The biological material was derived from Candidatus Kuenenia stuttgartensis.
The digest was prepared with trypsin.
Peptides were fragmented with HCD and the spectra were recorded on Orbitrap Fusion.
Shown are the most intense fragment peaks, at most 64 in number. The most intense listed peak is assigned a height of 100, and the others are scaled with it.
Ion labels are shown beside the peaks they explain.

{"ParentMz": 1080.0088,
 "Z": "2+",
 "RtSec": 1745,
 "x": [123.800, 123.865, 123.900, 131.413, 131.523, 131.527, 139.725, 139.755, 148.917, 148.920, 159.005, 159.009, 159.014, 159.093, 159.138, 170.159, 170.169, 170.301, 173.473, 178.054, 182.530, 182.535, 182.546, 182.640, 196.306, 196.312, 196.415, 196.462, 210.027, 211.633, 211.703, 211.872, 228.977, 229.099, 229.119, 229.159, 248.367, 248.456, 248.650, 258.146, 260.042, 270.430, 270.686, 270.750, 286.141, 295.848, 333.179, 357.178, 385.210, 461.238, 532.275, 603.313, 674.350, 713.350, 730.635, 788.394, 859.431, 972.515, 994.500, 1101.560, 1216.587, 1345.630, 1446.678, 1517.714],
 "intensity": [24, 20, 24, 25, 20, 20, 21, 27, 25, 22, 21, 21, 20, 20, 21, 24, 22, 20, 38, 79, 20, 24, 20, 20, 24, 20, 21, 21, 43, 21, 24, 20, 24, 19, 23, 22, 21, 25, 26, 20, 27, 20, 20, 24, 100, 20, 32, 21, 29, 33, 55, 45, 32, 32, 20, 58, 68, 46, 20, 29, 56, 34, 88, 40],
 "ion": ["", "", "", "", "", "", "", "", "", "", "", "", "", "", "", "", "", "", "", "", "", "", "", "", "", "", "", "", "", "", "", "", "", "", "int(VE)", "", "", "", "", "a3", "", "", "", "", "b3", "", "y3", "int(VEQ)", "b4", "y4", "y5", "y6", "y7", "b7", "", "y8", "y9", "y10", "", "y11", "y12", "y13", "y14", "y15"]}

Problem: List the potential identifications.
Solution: DGIVEQATEDELANAAAQADK
Confidence: high, 99%
Other possibilities: none

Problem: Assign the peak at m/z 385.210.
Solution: The ion b4 accounts for m/z 385.210: the first 4 residues (DGIV), charge 1+.